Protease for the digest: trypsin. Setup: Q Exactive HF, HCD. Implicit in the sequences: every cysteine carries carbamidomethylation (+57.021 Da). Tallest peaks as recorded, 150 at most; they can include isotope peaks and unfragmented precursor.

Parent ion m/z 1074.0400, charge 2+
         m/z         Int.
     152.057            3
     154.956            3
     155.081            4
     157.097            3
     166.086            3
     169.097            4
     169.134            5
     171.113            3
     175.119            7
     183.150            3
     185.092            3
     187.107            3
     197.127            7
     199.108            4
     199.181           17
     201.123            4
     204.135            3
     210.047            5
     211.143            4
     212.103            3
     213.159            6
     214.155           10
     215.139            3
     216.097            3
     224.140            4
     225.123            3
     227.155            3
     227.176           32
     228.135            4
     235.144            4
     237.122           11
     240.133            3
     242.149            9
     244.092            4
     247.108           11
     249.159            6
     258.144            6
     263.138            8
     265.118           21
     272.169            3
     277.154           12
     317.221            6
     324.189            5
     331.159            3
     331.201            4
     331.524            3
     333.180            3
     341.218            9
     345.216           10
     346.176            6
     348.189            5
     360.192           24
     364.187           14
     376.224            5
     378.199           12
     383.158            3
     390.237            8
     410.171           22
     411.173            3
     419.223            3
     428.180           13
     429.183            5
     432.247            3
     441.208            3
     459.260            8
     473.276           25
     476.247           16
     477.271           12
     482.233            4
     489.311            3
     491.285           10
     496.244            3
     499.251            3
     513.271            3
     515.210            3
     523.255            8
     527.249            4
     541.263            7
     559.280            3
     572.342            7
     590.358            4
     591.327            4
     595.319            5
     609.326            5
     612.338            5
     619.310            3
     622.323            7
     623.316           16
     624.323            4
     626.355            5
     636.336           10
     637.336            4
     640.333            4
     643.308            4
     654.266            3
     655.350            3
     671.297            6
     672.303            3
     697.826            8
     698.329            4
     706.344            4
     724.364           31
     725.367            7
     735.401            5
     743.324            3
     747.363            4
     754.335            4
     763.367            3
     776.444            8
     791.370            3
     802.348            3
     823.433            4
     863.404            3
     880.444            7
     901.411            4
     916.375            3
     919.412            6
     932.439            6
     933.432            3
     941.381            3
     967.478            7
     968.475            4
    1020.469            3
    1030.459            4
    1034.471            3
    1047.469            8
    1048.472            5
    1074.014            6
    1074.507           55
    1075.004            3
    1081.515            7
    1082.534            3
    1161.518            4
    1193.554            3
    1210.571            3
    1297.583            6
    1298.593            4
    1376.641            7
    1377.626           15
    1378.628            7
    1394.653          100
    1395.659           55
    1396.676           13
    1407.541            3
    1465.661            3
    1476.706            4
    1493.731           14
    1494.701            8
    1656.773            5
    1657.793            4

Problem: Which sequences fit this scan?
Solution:
  LLYTYVPSENSGVTFGANSK: almost certain

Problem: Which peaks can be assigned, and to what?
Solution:
y3	348.189
y4	419.223
y5	476.247
y6	623.316
y7	724.364
y8	823.433
y9	880.444
y10	967.478
y11	1081.515
y11++	541.263
y12	1210.571
y13	1297.583
y14	1394.653
y14++	697.826
y15	1493.731
y15++	747.363
y16	1656.773
b2	227.176
b3	390.237
b4	491.285
y3-NH3	331.159
y7-H2O	706.344
y12-NH3	1193.554
y14-H2O	1376.641
y14-NH3	1377.626
y15-NH3	1476.706
b4-H2O	473.276
b5-H2O	636.336
b6-H2O	735.401
a2	199.181
internal GV	157.097
internal VP-CO	169.134
internal PS	185.092
internal VP	197.127
internal VT	201.123
internal EN-CO	216.097
internal YV-CO	235.144
internal YT-CO	237.122
internal GVT-H2O	240.133
internal EN	244.092
internal YT-H2O	247.108
internal LY-CO	249.159
internal GVT	258.144
internal YV	263.138
internal YT	265.118
internal LY	277.154
internal TYV-H2O	346.176
internal YVP	360.192
internal TYV	364.187
internal LYT	378.199
internal YTY-H2O	410.171
internal YTY	428.180
internal PSENS	515.210
internal YTYV	527.249
internal YTY-H2O iso1	411.173
internal YTY iso1	429.183
y6 iso1	624.323
b5-H2O iso1	637.336
y14++ iso1	698.329
y7 iso1	725.367
y10 iso1	968.475
y13 iso1	1298.593
y14-NH3 iso1	1378.628
y14 iso1	1395.659

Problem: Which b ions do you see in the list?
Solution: b2, b3 and b4.

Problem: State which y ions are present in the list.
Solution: y3, y4, y5, y6, y7, y8, y9, y10, y11, y12, y13, y14, y15 and y16.

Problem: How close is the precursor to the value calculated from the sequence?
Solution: The calculated m/z equals 1074.0364; accordingly, the error equals +3.4 ppm.